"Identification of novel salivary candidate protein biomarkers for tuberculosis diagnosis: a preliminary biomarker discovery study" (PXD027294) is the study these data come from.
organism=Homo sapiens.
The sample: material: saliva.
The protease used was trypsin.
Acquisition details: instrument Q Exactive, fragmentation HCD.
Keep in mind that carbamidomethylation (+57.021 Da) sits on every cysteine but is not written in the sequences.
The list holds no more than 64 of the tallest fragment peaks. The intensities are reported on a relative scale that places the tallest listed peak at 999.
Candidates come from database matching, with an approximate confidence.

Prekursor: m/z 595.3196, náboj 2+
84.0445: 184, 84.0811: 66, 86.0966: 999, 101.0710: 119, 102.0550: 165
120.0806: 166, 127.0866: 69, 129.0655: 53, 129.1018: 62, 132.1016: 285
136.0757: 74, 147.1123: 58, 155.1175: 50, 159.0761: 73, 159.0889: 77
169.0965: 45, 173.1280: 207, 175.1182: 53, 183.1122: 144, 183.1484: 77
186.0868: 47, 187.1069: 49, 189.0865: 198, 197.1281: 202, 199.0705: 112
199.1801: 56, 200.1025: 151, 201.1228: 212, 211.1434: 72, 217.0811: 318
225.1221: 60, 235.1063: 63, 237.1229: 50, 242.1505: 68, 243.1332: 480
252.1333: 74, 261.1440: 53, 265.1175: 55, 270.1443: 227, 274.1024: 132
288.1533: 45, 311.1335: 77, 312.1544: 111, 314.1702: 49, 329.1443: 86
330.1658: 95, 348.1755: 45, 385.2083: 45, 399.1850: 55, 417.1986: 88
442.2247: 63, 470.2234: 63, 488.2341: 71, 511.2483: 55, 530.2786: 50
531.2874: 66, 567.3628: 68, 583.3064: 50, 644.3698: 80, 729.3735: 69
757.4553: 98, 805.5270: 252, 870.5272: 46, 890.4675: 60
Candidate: KTLEEQISEI
Assignment confidence: likely
Other candidates: -
Peak assignments: 132.1016 [y_1], 261.1440 [y_2], 348.1755 [y_3], 729.3735 [b_6], 243.1332 [y_2-H2O], 330.1658 [y_3-H2O], 583.3064 [b_5-H2O], 84.0445 [E-H2O immonium], 84.0811 [K-NH3 immonium], 86.0966 [L/I immonium], 101.0710 [Q immonium], 102.0550 [E immonium]